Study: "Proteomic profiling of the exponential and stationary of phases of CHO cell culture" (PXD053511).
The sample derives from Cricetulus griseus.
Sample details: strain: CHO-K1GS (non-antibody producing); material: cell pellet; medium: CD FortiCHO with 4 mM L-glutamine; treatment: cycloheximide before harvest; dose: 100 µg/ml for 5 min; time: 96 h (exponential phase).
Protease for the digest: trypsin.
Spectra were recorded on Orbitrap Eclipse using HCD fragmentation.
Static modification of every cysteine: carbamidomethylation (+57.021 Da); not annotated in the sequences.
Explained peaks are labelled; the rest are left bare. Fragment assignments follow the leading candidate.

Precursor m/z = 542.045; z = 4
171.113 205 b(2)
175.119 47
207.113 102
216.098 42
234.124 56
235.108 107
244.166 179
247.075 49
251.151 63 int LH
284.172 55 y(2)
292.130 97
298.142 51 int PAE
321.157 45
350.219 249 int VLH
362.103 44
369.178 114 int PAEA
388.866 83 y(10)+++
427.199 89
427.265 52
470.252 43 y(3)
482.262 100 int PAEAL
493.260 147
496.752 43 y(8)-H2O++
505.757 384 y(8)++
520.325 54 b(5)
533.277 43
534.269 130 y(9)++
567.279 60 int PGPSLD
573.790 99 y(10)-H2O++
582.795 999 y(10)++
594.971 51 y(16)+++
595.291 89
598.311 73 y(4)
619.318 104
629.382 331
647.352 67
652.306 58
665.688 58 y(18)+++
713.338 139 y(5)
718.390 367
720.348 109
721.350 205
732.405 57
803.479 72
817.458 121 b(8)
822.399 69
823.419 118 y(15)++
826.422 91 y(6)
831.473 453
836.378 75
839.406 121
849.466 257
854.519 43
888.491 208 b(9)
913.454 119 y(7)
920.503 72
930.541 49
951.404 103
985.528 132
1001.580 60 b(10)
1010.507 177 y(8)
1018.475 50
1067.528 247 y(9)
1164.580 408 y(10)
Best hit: AVVLHPAEALPGPSLDQWHK (confidence 0.99)
Mods: none; Monoisotopic mass: 2164.1429 Da; Intensity explained: 54%; Bonds covered: 14 of 19; Neutral mass: 2164.151 Da; Residues whose order the peaks leave open: A1-V2, V3-L4, P6-E8, H19-K20